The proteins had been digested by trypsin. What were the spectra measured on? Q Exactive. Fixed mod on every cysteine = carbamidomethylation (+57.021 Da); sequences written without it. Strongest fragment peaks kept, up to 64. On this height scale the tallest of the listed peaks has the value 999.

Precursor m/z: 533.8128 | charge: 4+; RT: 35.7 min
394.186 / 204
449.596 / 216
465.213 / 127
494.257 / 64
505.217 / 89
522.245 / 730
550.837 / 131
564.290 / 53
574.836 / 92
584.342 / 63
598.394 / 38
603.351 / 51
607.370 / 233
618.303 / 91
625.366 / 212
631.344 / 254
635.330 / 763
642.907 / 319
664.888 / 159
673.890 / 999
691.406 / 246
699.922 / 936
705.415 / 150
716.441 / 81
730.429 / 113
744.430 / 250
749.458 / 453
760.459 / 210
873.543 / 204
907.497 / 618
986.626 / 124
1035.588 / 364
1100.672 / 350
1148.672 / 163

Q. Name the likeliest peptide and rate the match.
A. HAANAGLVNALNLIKDIKEK
P(correct): 99%

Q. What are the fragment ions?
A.
y12 2+ 699.922
b7 635.330
b6 522.245
y13 2+ 749.458
y9 1100.672
y11 2+ 642.907
y12-NH3 2+ 691.406
y6 760.459
y7 873.543
b4 394.186
y9 2+ 550.837
y8 986.626
b7-NH3 618.303
b6-NH3 505.217
Further peaks fit a co-eluting peptide: AAIPTIKYLIENGAK (3+, m/z 534.65): y6 631.344, y7 744.430, y8 907.497, y9 1035.588, y10 1148.672